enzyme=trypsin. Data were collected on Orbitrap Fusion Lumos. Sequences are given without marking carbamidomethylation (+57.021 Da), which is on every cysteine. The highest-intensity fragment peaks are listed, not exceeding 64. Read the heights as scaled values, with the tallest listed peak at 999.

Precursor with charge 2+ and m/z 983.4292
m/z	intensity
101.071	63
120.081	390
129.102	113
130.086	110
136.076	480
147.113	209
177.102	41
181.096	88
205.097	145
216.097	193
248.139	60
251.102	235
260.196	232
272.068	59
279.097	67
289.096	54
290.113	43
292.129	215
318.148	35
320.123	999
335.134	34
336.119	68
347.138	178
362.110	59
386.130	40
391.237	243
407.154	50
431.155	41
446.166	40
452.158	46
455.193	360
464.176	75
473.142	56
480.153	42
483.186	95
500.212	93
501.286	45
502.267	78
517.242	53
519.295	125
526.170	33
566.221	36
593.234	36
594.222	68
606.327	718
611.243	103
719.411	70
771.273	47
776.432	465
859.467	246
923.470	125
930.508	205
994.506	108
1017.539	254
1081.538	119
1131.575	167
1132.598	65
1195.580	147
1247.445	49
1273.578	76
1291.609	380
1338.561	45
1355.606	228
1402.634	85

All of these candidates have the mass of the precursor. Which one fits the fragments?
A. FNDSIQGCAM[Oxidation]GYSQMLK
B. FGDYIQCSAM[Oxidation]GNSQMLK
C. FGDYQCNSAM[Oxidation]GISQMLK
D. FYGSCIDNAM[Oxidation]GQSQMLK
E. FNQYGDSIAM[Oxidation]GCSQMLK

C. b and y ions matched to peaks: 6 for A, 8 for B, 18 for C, 6 for D and 5 for E.

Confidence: very high
Fragment annotation: 147.113 [y1]; 260.196 [y2]; 391.237 [y3]; 519.295 [y4]; 606.327 [y5]; 719.411 [y6]; 776.432 [y7]; 923.470 [y8]; 994.506 [y9]; 1081.538 [y10]; 1195.580 [y11]; 1355.606 [y12]; 205.097 [b2]; 320.123 [b3]; 483.186 [b4]; 611.243 [b5]; 771.273 [b6]; 1247.445 [b11]; 129.102 [y1-H2O]; 130.086 [y1-NH3]; 501.286 [y4-H2O]; 502.267 [y4-NH3]; 859.467 [y8-CH4SO]; 930.508 [y9-CH4SO]; 1017.539 [y10-CH4SO]; 1131.575 [y11-CH4SO]; 1291.609 [y12-CH4SO]; 593.234 [b5-H2O]; 594.222 [b5-NH3]; 177.102 [a2]; 292.129 [a3]; 455.193 [a4]; 216.097 [internal-SQ]; 251.102 [internal-DY-CO]; 279.097 [internal-DY]; 289.096 [internal-QC]; 318.148 [internal-M[Oxidation]GI]; 336.119 [internal-GDY]; 347.138 [internal-SQM]; 362.110 [internal-CNS]; 407.154 [internal-DYQ]; 452.158 [internal-YQC]; 464.176 [internal-GDYQ]; 101.071 [imm. Q]; 120.081 [imm. F]; 136.076 [imm. Y]